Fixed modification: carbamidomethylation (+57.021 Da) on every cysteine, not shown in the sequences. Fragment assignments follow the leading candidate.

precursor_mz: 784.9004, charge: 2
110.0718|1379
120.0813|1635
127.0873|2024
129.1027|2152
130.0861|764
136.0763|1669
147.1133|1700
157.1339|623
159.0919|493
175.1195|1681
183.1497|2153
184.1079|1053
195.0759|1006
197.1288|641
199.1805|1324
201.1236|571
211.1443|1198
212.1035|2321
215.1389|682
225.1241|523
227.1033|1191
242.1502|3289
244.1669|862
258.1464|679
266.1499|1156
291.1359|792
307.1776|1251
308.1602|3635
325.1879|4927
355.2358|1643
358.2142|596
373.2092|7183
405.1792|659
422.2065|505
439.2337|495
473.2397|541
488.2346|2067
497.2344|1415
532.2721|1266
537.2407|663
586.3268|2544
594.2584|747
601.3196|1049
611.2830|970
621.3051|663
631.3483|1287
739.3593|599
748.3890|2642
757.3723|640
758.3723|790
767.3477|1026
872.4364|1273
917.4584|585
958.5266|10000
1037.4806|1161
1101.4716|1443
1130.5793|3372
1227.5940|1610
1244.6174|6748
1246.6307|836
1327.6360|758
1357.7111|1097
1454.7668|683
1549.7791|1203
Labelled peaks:
147.1133	y1
373.2092	y3
488.2346	y4
601.3196	y5
748.3890	y6
958.5266	y8
1130.5793	y10
1244.6174	y11
1357.7111	y12
1454.7668	y13
212.1035	b2
325.1879	b3
439.2337	b4
611.2830	b6
129.1027	y1-H2O
130.0861	y1-NH3
258.1464	y2-H2O
1227.5940	y11-NH3
195.0759	b2-NH3
307.1776	b3-H2O
308.1602	b3-NH3
422.2065	b4-NH3
594.2584	b6-NH3
184.1079	a2
183.1497	internal-PI-CO
211.1443	internal-PI
227.1033	internal-PE
358.2142	internal-PIF
473.2397	internal-DPIF
497.2344	internal-PINGD
586.3268	internal-PIFLD
120.0813	imm(F)
Top candidate: NPINGDPIFLDPEK
Estimated probability: 0.99
Mods: none; Formula: C71H109N17O23; Theoretical neutral mass: 1567.7882 Da; Error: -1.3 ppm; Explained intensity: 67%; Protein match: Queuine tRNA-ribosyltransferase (tgt, A0AB37VPG9); Location: 113-126; Organism: Enterobacter cloacae; Order not fixed by the main ion series: G5-D6, P7-I8, P12-E13

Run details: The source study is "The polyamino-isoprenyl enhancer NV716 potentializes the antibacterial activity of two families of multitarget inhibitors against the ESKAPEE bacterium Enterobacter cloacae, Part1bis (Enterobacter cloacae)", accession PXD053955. Sample origin: Enterobacter cloacae. Recorded for this sample: strain: ATCC 23355; material: cell lysate; extract: streptavidin enrichment of click-labelled proteins. Proteins were proteolysed with trypsin. Acquisition was done on Q Exactive Plus. Note that fragments of known charge are reported as if singly charged.